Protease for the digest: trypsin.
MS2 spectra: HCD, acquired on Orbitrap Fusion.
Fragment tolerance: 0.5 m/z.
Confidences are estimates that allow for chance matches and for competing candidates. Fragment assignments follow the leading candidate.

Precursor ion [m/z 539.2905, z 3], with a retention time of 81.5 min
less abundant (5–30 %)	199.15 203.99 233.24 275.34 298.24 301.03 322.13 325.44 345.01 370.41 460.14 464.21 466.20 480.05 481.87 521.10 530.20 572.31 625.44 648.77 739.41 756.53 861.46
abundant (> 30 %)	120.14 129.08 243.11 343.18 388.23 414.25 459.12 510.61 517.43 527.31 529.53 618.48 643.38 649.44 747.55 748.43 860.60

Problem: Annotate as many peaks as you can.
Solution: {"y3": 275.34, "y4": 388.23, "y5": 517.43, "y6": 618.48, "y7": 747.55, "y8": 860.60, "b5": 572.31, "b6": 643.38, "b7": 756.53, "y4-H2O": 370.41, "b6-H2O": 625.44, "y7 13C": 748.43, "y8 13C": 861.46}

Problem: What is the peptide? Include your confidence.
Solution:
#1 TQDVQALIETELAGK (almost certain)

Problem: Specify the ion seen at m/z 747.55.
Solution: You are looking at y7 at m/z 747.55, which corresponds to the last 7 residues (ETELAGK), charge 1+.

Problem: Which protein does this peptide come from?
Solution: Polysaccharide export protein (KEC54_14345, A0AAX3W8Q2), residues 147 to 161 (not unique: other genes encoding it, 4).